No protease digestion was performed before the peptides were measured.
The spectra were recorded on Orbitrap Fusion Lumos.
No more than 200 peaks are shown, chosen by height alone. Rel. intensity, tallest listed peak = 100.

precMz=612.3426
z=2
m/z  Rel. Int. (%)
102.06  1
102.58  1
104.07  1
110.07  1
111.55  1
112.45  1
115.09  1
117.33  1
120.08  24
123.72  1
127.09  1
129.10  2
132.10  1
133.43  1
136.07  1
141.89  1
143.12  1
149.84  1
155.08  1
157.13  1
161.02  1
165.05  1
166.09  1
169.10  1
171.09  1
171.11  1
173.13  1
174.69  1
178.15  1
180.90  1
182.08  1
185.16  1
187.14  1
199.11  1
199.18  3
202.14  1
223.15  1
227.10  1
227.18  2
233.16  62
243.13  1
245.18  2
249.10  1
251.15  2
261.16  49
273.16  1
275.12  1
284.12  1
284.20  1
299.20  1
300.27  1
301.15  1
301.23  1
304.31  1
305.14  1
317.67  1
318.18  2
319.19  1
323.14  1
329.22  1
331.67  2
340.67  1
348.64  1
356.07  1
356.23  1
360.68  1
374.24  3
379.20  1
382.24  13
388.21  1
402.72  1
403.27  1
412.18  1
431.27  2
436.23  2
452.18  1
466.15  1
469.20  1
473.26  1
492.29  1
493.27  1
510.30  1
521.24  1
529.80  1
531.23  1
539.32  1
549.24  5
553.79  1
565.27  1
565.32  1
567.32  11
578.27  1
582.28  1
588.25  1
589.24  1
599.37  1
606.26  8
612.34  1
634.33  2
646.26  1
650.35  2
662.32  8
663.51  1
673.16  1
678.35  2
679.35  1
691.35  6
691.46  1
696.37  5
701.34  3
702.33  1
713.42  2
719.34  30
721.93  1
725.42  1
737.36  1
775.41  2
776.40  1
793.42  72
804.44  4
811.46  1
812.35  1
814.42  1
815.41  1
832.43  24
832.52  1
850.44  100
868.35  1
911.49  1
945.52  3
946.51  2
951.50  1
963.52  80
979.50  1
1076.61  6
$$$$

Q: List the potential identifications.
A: FLLGPEGQHLL
Conf.: very high, 99%

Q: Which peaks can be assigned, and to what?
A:
  132.10 y(1)
  245.18 y(2)
  382.24 y(3)
  510.30 y(4)
  567.32 y(5)
  696.37 y(6)
  793.42 y(7)
  850.44 y(8)
  963.52 y(9)
  1076.61 y(10)
  261.16 b(2)
  374.24 b(3)
  431.27 b(4)
  979.50 b(9)
  227.18 y(2)-H2O
  492.29 y(4)-H2O
  493.27 y(4)-NH3
  678.35 y(6)-H2O
  775.41 y(7)-H2O
  388.21 y(7)-H2O++
  832.43 y(8)-H2O
  945.52 y(9)-H2O
  473.26 y(9)-H2O++
  529.80 y(10)-H2O++
  356.23 b(3)-H2O
  233.16 a(2)
  403.27 a(4)
  951.50 a(9)
  612.34 parent++
  127.09 int. GP-CO
  143.12 int. LG-CO
  155.08 int. GP
  171.11 int. LG
  199.11 int. PE-CO
  223.15 int. HL-CO
  227.10 int. PE
  251.15 int. HL
  284.12 int. GPE
  284.20 int. LLG
  323.14 int. GQH
  379.20 int. QHL
  412.18 int. PEGQ
  436.23 int. GQHL
  549.24 int. PEGQH
  662.32 int. PEGQHL
  102.06 immonium E
  110.07 immonium H
  120.08 immonium F

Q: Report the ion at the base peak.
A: The m/z 850.44 peak is y(8), meaning the last 8 residues (GPEGQHLL), charge 1+.